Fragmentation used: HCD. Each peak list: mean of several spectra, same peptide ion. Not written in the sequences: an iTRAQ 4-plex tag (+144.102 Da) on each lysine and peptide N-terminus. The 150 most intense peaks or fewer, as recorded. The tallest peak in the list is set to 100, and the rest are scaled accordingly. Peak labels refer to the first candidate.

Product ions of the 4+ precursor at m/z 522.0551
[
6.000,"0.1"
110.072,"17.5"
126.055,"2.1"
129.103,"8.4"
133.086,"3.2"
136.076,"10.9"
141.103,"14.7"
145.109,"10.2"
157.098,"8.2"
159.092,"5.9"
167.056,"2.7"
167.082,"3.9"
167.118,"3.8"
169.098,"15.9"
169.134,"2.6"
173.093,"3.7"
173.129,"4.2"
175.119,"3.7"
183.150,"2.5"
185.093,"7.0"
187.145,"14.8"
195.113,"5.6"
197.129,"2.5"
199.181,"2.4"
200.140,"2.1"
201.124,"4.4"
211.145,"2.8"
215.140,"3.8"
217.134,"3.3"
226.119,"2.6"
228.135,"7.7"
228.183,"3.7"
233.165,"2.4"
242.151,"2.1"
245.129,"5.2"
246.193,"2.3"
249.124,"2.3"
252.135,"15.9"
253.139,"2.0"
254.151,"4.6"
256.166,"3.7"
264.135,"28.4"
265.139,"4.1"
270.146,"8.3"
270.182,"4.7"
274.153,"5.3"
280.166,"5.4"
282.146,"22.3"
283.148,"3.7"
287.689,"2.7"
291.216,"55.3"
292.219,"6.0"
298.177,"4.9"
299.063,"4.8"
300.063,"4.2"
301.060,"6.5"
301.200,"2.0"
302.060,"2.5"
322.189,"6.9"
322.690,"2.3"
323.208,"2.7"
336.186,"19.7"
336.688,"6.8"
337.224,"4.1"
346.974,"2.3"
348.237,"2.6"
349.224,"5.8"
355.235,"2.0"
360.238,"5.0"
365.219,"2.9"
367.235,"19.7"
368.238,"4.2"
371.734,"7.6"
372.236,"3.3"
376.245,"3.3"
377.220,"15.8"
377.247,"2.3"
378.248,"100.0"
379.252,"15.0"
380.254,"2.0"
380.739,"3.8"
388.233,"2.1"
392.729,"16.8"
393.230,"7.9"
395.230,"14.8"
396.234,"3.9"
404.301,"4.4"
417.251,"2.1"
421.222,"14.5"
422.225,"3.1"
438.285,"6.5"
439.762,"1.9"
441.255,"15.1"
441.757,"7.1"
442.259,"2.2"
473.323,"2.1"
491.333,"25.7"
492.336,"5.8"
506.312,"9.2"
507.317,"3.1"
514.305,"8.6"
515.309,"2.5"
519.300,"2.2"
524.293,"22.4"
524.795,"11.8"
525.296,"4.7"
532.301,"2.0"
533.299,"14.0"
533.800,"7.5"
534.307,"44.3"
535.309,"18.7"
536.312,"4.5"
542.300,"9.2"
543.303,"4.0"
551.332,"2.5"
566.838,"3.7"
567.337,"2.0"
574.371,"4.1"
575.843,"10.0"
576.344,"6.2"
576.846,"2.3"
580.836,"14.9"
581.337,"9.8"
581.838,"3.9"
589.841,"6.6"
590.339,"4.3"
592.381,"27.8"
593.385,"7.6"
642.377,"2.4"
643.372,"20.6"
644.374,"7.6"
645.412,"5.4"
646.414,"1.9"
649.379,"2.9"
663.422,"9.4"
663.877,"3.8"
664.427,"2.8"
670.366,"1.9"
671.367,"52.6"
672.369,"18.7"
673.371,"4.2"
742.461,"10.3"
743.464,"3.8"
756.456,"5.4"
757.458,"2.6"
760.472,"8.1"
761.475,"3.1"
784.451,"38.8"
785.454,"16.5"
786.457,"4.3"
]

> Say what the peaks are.
378.248: y2; 291.216: y1; 671.367: b4; 534.307: b3; 784.451: b5; 264.135: internal PPS-H2O; 592.381: y4; 491.333: y3; 524.293: b8-H2O(2+); 282.146: internal PPS; 643.372: a4; 336.186: b4(2+); 672.369: b4 13C; 535.309: b3 13C; 110.072: imm. H; 392.729: b5(2+); 785.454: b5 13C; 252.135: internal PAT-H2O; 169.098: internal PA; 441.255: b6(2+); 379.252: y2 13C; 580.836: b9-H2O(2+); 187.145: internal TL-CO; 395.230: internal LPPS; 141.103: internal PA-CO; 421.222: b2; 533.299: b8(2+); 524.795: b8-H2O(2+) 13C; 742.461: y6-H2O; 145.109: intact tag; 581.337: b9-H2O(2+) 13C; 663.422: y5; 542.300: internal PPSIF; 506.312: a3; 270.146: internal PAT; 157.098: internal PS-CO; 760.472: y6; 393.230: b5(2+) 13C; 371.734: y6-H2O(2+); 644.374: a4 13C; 593.385: y4 13C; 533.800: b8(2+) 13C; 441.757: b6(2+) 13C; 185.093: internal PS; 336.688: b4(2+) 13C; 589.841: b9(2+); 292.219: y1 13C; 492.336: y3 13C; 195.113: internal PP; 756.456: a5; 280.166: internal PSI-H2O; 645.412: y5-H2O; 274.153: b1; 245.129: internal FP; 360.238: y2-H2O; 298.177: internal PSI; 525.296: b8-H2O(2+) 13C2; 536.312: b3 13C2; 201.124: internal SI; 786.457: b5 13C2; 590.339: b9(2+) 13C; 673.371: b4 13C2; 173.129: internal SI-CO; 574.371: y4-H2O; 265.139: internal PPS-H2O 13C; 543.303: internal PPSIF 13C; 167.082: internal PS-H2O; 396.234: internal LPPS 13C; 581.838: b9-H2O(2+) 13C2; 380.739: y6(2+); 215.140: internal TL; 743.464: y6-H2O 13C; 167.118: internal PP-CO; 283.148: internal PPS 13C; 173.093: internal AT; 372.236: y6-H2O(2+) 13C; 217.134: internal FP-CO; 422.225: b2 13C; 761.475: y6 13C; 507.317: a3 13C; 211.145: internal LP; 664.427: y5 13C; 287.689: y4-H2O(2+); 323.208: y5-H2O(2+); 757.458: a5 13C; 197.129: internal TL-H2O; 183.150: internal LP-CO; 642.377: y11-H2O(2+); 442.259: b6(2+) 13C2; 473.323: y3-H2O; 380.254: y2 13C2; 253.139: internal PAT-H2O 13C; 646.414: y5-H2O 13C

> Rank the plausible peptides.
EFLHLPPSIFPATLSK (0.99)

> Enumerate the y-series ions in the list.
y1, y2, y3, y4, y5 and y6.

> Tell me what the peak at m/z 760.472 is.
You are looking at y6 at m/z 760.472, which corresponds to the last 6 residues (PATLSK), charge 1+.